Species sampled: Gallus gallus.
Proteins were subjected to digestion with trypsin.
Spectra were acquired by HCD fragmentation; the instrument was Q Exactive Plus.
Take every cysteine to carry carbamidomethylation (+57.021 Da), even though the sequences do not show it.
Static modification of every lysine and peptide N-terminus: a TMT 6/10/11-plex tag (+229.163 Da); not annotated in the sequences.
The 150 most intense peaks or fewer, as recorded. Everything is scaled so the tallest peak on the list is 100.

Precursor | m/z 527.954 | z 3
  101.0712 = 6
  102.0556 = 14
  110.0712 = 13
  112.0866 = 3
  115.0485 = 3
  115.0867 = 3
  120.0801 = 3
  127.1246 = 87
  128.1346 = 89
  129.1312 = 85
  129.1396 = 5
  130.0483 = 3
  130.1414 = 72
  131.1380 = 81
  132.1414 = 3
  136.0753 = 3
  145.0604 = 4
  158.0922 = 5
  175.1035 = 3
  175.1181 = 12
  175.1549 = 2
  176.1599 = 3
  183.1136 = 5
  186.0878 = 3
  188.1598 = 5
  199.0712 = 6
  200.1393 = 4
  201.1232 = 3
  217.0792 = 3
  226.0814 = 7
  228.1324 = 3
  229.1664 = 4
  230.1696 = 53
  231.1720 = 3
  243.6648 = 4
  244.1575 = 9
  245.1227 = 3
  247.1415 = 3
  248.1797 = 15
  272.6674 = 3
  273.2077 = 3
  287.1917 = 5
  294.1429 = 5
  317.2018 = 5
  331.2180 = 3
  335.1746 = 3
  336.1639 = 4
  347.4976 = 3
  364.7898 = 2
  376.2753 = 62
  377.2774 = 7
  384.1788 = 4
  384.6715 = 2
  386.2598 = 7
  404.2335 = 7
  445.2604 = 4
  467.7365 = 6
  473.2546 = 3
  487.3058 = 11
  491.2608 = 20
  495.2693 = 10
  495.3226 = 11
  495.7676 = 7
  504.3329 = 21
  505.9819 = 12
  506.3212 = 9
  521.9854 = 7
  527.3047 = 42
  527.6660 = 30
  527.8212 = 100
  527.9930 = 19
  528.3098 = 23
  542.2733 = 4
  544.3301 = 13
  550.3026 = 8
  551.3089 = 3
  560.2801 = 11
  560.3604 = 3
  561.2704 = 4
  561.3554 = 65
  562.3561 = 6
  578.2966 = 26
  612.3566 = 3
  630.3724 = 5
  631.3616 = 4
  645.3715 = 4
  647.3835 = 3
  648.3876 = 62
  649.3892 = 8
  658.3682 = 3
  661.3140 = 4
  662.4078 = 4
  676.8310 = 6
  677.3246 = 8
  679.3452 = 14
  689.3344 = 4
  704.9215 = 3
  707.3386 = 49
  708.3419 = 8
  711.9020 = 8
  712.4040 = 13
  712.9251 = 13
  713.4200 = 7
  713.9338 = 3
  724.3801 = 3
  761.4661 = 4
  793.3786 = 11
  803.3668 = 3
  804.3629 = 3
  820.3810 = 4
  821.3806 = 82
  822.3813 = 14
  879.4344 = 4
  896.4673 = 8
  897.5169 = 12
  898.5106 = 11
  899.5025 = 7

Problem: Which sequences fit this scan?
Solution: SSSSENLSGQK (confidence 0.99)

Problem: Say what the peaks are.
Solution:
m/z 376.2753: y1
m/z 504.3329: y2
m/z 561.3554: y3
m/z 648.3876: y4
m/z 761.4661: y5
m/z 317.2018: b1
m/z 404.2335: b2
m/z 491.2608: b3
m/z 578.2966: b4
m/z 707.3386: b5
m/z 821.3806: b6
m/z 487.3058: y2-NH3
m/z 244.1575: y2-NH3²⁺
m/z 544.3301: y3-NH3
m/z 272.6674: y3-NH3²⁺
m/z 630.3724: y4-H2O
m/z 631.3616: y4-NH3
m/z 473.2546: b3-H2O
m/z 689.3344: b5-H2O
m/z 803.3668: b6-H2O
m/z 550.3026: a4
m/z 679.3452: a5
m/z 145.0604: SG internal
m/z 158.0922: GQ-CO internal
m/z 183.1136: LS-H2O internal
m/z 186.0878: GQ internal
m/z 199.0712: SE-H2O internal
m/z 200.1393: NL-CO internal
m/z 201.1232: LS internal
m/z 217.0792: SE internal
m/z 228.1324: NL internal
m/z 101.0712: imm(Q)
m/z 102.0556: imm(E)
m/z 230.1696: cleaved tag
m/z 127.1246: reporter ion
m/z 128.1346: reporter ion
m/z 129.1312: reporter ion
m/z 129.1396: reporter ion
m/z 130.1414: reporter ion
m/z 131.1380: reporter ion
m/z 132.1414: reporter ion 13C
m/z 231.1720: cleaved tag 13C
m/z 377.2774: y1 13C
m/z 551.3089: a4 13C
m/z 562.3561: y3 13C
m/z 649.3892: y4 13C
m/z 708.3419: b5 13C
m/z 804.3629: b6-H2O 13C
m/z 822.3813: b6 13C

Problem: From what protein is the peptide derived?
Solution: Nuclear speckle splicing regulatory protein 1 (NSRP1, A0A8V1ANF7), residues 478 to 488.

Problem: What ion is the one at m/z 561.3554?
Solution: Ion: y3. m/z: 561.3554. Corresponds to the last 3 residues (GQK), charge 1+.